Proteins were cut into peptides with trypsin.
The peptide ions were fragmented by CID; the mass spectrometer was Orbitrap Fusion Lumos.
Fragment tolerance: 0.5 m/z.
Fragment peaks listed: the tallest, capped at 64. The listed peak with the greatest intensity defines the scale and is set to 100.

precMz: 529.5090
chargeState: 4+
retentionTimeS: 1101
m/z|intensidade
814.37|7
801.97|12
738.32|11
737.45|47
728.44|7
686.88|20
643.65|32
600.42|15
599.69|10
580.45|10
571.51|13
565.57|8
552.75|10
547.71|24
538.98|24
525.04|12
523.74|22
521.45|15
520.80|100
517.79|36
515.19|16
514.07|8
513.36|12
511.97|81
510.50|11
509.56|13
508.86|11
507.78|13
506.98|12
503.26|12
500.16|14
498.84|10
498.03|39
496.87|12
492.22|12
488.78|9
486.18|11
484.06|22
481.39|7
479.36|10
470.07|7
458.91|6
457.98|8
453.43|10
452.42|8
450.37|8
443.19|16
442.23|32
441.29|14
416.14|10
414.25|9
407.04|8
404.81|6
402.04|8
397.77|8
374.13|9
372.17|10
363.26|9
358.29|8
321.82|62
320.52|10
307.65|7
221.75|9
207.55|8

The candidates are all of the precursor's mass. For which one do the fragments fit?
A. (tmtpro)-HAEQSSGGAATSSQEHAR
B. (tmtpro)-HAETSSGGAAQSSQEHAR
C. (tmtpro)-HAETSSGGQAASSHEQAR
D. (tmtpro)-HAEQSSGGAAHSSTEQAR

C - (tmtpro)-HAETSSGGQAASSHEQAR. The matched b and y ions number 15 for A, 20 for B, 22 for C and 13 for D.

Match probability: 99%
What each peak is: y3+ at 374.13, y4+ at 503.26, y7+ at 814.37, y12++ at 599.69, y13++ at 643.65, y14++ at 686.88, y15++ at 737.45, y16++ at 801.97, b1+ at 442.23, b1++ at 221.75, b2+ at 513.36, b3++ at 321.82, b4++ at 372.17, b9++ at 580.45, y15-H2O++ at 728.44, a1+ at 414.25, y11++ or b9-H2O++ at 571.51